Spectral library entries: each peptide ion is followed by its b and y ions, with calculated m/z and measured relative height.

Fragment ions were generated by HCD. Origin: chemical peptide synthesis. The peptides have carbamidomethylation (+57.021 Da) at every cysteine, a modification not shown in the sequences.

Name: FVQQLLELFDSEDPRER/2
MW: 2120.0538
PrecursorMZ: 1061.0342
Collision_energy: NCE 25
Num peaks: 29
175.119 3 y1
304.162 1 y2
375.203 1 b3
503.261 2 b4
557.315 100 y4
616.345 5 b5
632.302 1 y10 2+
672.342 3 y5
696.823 1 y11 2+
729.429 5 b6
809.907 1 y13 2+
858.472 8 b7
873.936 1 y14 2+
888.417 17 y7
937.966 1 y15 2+
971.556 11 b8
987.500 1 y16 2+
1003.444 1 y8
1118.625 7 b9
1150.512 1 y9
1233.651 5 b10
1263.596 2 y10
1320.683 1 b11
1392.639 1 y11
1449.726 1 b12
1505.723 1 y12
1564.753 11 b13
1618.807 1 y13
1946.949 1 b16

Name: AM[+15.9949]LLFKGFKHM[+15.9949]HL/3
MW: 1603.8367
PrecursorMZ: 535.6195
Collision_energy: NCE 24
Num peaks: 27
132.102 5 y1
219.080 34 b2
269.161 4 y2
277.131 4 y4 2+
332.164 12 b3
341.179 1 y5 2+
414.713 1 y6 2+
416.196 3 y3
443.224 5 y7 2+
445.248 3 b4
462.754 1 b8 2+
507.271 5 y8 2+
526.802 4 b9 2+
553.255 7 y4
580.805 20 y9 2+
592.316 1 b5
595.331 1 b10 2+
637.347 41 y10 2+
668.849 2 b11 2+
681.350 1 y5
693.889 100 y11 2+
737.378 7 b12 2+
767.407 5 y12 2+
885.440 3 y7
924.501 1 b8
1013.535 1 y8
1052.596 1 b9

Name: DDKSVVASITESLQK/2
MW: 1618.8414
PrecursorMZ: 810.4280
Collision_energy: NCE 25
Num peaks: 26
147.113 12 y1
275.171 11 y2
359.156 20 b3
388.255 5 y3
446.188 28 b4
475.287 19 y4
545.257 45 b5
604.330 9 y5
616.804 2 b12 2+
644.325 45 b6
695.401 45 y13 2+
705.378 31 y6
715.362 26 b7
752.914 41 y14 2+
802.394 22 b8
818.462 18 y7
905.494 61 y8
915.478 10 b9
976.531 100 y9
1016.526 4 b10
1075.599 98 y10
1174.668 33 y11
1232.600 4 b12
1261.700 53 y12
1345.685 6 b13
1473.743 5 b14

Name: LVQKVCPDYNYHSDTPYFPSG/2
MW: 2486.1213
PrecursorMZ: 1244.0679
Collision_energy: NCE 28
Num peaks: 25
213.160 27 b2
260.124 100 y3
341.218 61 b3
407.193 66 y4
469.313 30 b4
568.382 98 b5
667.309 50 y6
728.412 54 b6
768.356 28 y7
802.880 7 b13 2+
860.393 14 b14 2+
910.917 36 b15 2+
940.492 13 b8
959.444 5 b16 2+
1040.975 54 b17 2+
1073.962 5 y18 2+
1107.474 22 y10
1114.510 62 b18 2+
1270.537 12 y11
1380.662 9 b11
1517.721 17 b12
1547.644 14 y13
1719.780 14 b14
1759.724 29 y15
1919.754 20 y16

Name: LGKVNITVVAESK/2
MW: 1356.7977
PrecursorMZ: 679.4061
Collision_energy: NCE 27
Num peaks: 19
147.113 53 y1
234.145 38 y2
299.208 33 b3
363.187 14 y3
398.276 70 b4
434.225 32 y4
512.319 15 b5
533.293 32 y5
594.353 57 y11 2+
622.864 45 y12 2+
625.403 27 b6
632.361 14 y6
733.409 55 y7
825.519 12 b8
846.493 18 y8
924.588 14 b9
960.536 100 y9
1059.604 83 y10
1124.667 16 b11

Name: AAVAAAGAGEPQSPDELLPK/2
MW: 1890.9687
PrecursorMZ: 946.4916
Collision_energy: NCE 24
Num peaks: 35
143.081 1 b2
147.113 3 y1
242.150 16 b3
244.166 60 y2
313.187 23 b4
357.250 14 y3
384.224 36 b5
455.261 29 b6
470.334 5 y4
512.283 31 b7
562.303 3 y10 2+
583.320 31 b8
599.376 3 y5
640.341 14 b9
655.335 1 y12 2+
719.365 2 y14 2+
754.883 4 y15 2+
769.384 39 b10
790.402 3 y16 2+
811.456 15 y7
825.920 3 y17 2+
898.488 9 y8
994.495 3 b12
1026.547 2 y9
1081.527 4 b13
1123.599 100 y10
1252.642 10 y11
1309.663 40 y12
1380.701 11 y13
1437.722 32 y14
1508.759 13 y15
1535.734 2 b17
1579.796 5 y16
1648.818 5 b18
1650.833 3 y17

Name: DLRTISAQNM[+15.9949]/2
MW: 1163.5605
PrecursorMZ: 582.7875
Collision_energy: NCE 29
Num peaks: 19
166.053 51 y1
229.118 4 b2
280.096 82 y2
343.695 1 b6 2+
379.214 3 b7 2+
385.219 12 b3
408.155 13 y3
443.243 8 b8 2+
479.192 7 y4
486.267 8 b4
500.265 4 b9 2+
566.224 11 y5
599.351 53 b5
686.383 37 b6
757.420 55 b7
780.356 1 y7
885.479 100 b8
936.457 3 y8
999.522 35 b9

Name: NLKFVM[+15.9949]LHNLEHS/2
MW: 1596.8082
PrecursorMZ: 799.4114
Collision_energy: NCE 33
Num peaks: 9
228.134 49 b2
243.109 100 y2
356.229 38 b3
503.298 49 b4
599.278 35 y5
685.848 36 y11 2+
736.337 46 y6
1095.525 31 y9
1242.594 48 y10

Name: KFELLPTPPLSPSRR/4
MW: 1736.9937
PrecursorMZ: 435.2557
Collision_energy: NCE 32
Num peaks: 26
175.119 13 y1
258.156 3 y4 2+
271.496 2 y7 3+
276.171 3 b2
301.672 3 y5 2+
303.847 17 y8 3+
316.194 1 b5 2+
358.214 5 y6 2+
364.721 1 b6 2+
369.880 2 y10 3+
405.213 7 b3
406.741 72 y7 2+
415.245 1 b7 2+
455.267 100 y8 2+
505.791 11 y9 2+
512.297 1 b9 2+
515.305 6 y4
518.297 28 b4
554.317 20 y10 2+
602.337 6 y5
631.381 31 b5
715.421 4 y6
728.434 1 b6
812.474 8 y7
829.482 2 b7
909.526 1 y8

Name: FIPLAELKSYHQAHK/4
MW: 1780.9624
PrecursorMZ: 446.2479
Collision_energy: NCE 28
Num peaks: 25
147.113 12 y1
261.160 19 b2
284.172 5 y2
310.667 2 y5 2+
355.209 4 y3
371.205 4 y9 3+
392.198 1 y6 2+
435.714 6 y7 2+
437.898 2 y11 3+
475.593 3 y12 3+
483.267 7 y4
499.762 7 y8 2+
500.273 4 b13 3+
507.944 100 y13 3+
556.304 15 y9 2+
620.326 9 y5
620.825 10 y10 2+
656.344 74 y11 2+
712.886 37 y12 2+
714.388 4 b12 2+
761.412 1 y13 2+
783.390 4 y6
870.422 15 y7
998.517 5 y8
1111.601 1 y9